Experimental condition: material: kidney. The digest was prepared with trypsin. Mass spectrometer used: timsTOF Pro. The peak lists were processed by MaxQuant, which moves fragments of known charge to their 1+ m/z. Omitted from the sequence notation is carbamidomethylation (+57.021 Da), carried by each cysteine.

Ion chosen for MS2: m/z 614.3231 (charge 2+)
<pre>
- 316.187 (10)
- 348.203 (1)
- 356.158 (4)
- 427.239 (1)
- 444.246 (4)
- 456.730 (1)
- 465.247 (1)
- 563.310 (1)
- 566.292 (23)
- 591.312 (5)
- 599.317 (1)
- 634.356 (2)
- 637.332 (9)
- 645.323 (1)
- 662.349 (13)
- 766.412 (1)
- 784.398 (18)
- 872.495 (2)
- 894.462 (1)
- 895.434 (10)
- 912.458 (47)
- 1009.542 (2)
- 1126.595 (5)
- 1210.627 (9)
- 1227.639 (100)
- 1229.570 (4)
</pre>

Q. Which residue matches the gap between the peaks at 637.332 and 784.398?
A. The match is phenylalanine (F): gap 147.066, residue mass 147.068.

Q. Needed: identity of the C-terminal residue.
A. Glutamate, E.

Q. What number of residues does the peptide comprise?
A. Number of residues: 10.

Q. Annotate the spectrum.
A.
- 356.16: y3+
- 566.29: y5+
- 637.33: y6+
- 784.40: y7+
- 912.46: y8+
- 456.73: y8++
- 1126.60: y9+
- 316.19: b2+
- 444.25: b3+
- 591.31: b4+
- 662.35: b5+
- 872.50: b7+
- 1009.54: b8+
- 894.46: y8-H2O+
- 895.43: y8-NH3+
- 645.32: b5-NH3+
- 634.36: a5+
- 1227.64: precursor+
- 348.20: int. PIH

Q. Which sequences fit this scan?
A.
- TK(+86.04)QFAPIHAE 90%

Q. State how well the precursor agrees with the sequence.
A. Calc. m/z 614.3220, error +1.7 ppm.